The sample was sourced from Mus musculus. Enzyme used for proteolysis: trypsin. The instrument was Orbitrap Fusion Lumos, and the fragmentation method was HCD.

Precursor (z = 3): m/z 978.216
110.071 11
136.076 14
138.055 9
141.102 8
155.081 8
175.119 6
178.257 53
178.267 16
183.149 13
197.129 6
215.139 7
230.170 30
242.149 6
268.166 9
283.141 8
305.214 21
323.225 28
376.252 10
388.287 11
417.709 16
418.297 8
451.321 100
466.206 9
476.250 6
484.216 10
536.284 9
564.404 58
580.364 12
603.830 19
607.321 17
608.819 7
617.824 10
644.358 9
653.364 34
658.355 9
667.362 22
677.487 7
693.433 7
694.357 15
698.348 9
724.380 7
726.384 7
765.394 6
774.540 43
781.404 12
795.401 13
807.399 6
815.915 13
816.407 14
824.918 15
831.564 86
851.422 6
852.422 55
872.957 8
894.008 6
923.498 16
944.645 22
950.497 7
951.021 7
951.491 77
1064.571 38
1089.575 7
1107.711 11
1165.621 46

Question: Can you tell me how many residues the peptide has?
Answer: Number of residues: 22.

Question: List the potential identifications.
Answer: [TMTpro]-AC[Carbamidomethyl]ASTGVIM[Oxidation]SVNNSLYLGPILK[TMTpro] (probable)

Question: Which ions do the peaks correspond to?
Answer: Imm-Y = 136.076, int GP = 155.081, int LGP = 268.166, whole tag = 305.214, b1 = 376.252, y1 = 451.321, b2 = 536.284, y2 = 564.404, b3 = 607.321, y3 = 677.487, b4 = 694.357, y4 = 774.540, b5 = 795.401, y5 = 831.564, b6 = 852.422, a7 = 923.498, y6 = 944.645, b7 = 951.491, b8 = 1064.571, y7 = 1107.711

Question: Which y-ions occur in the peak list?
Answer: y1, y2, y3, y4, y5, y6 and y7.